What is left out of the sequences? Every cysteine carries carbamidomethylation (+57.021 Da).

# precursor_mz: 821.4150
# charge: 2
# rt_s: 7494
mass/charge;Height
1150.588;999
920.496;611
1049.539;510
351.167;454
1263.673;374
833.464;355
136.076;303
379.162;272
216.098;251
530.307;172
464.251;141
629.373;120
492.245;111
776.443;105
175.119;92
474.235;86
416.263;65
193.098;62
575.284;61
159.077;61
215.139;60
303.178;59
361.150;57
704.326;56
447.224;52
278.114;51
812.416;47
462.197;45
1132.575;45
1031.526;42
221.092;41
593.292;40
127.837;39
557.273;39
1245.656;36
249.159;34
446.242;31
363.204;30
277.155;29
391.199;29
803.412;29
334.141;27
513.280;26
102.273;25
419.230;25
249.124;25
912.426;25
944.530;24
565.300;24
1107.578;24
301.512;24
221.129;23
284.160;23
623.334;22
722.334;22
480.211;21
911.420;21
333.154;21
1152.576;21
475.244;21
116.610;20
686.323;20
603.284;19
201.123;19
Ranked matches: {"TGGYLTESGFVNLQR": "near certain"}
Chemical formula: C72H112N20O24
Error: -0.2 ppm
Share of listed intensity explained: 90%
Bond coverage: 13 of 14
Species: Gallus gallus
Peak labels:
ion	m/z
immonium Y	136.076
b2	159.077
y1	175.119
int(GY-CO)	193.098
int(LT)	215.139
b3	216.098
int(GY)	221.092
int(YL-CO)	249.159
int(YL)	277.155
int(GGY)	278.114
y2	303.178
a4	351.167
b4-H2O	361.150
b4	379.162
int(GGYL)	391.199
y3	416.263
a5	464.251
b5-H2O	474.235
b5	492.245
y4-NH3	513.280
y4	530.307
a6	565.300
b6-H2O	575.284
b6	593.292
y11-H2O++	623.334
y5	629.373
b7-H2O	704.326
b7	722.334
y6	776.443
parent-H2O++	812.416
y7	833.464
y8	920.496
y9-H2O	1031.526
y9	1049.539
y10-H2O	1132.575
y10	1150.588
y11-H2O	1245.656
y11	1263.673

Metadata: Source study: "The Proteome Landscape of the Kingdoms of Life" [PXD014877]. Conditions of this sample: organism: Gallus gallus; fraction: high-pH fraction 7. Cleavage enzyme: trypsin. Spectra were recorded on Q Exactive using HCD fragmentation.